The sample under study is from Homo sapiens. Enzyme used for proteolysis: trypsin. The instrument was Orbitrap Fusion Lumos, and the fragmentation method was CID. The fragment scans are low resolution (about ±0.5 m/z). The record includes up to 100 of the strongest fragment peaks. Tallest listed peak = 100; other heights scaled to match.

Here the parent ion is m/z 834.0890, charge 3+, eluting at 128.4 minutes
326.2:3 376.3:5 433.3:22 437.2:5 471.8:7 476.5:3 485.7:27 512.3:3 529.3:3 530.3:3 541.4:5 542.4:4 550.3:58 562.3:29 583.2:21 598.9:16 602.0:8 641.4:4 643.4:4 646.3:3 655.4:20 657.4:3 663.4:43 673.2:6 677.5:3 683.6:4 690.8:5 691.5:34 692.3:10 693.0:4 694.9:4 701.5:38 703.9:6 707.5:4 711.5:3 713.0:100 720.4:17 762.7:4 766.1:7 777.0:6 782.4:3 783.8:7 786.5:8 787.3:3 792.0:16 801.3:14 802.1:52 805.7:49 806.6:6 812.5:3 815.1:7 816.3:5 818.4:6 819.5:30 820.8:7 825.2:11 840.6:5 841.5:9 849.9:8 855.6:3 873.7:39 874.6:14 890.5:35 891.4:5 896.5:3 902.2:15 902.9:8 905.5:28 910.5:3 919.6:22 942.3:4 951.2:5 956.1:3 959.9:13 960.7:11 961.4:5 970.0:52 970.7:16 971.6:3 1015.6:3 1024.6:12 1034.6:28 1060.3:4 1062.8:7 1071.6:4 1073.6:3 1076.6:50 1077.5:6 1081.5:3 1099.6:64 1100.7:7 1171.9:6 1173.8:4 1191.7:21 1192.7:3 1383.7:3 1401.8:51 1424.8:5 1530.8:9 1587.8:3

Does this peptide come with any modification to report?
Yes, the peptide bears a TMT 6/10/11-plex tag on the N-terminus and a TMT 6/10/11-plex tag on K18.

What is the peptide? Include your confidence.
[TMT6plex]-FGNDGLHEPLDWAQEEGK[TMT6plex] (very strong, 99%)

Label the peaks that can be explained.
m/z 376.3: y1
m/z 433.3: y2
m/z 485.7: b7²⁺
m/z 530.3: b3-H2O
m/z 550.3: b8²⁺
m/z 562.3: y3
m/z 598.9: b9²⁺
m/z 655.4: b10²⁺
m/z 663.4: b4
m/z 691.5: y4
m/z 692.3: y4 iso1
m/z 701.5: y10²⁺
m/z 713.0: b11²⁺
m/z 720.4: b5
m/z 766.1: y11²⁺
m/z 805.7: b12²⁺
m/z 819.5: y5
m/z 841.5: b13²⁺
m/z 890.5: y6
m/z 891.4: y6 iso1
m/z 905.5: b14²⁺
m/z 919.6: y14²⁺
m/z 970.0: b15²⁺
m/z 1071.6: a8
m/z 1076.6: y7
m/z 1077.5: y7 iso1
m/z 1099.6: b8
m/z 1100.7: b8 iso1
m/z 1191.7: y8
m/z 1192.7: y8 iso1
m/z 1401.8: y10
m/z 1424.8: b11
m/z 1530.8: y11

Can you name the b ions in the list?
b4, b5, b7, b8, b9, b10, b11, b12, b13, b14 and b15.

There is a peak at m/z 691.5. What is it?
The ion at m/z 691.5 is y4, corresponding to the last 4 residues (EEGK), charge 1+.

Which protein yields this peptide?
Pseudouridylate synthase 1 homolog (PUS1, Q9Y606), residues 347 to 364.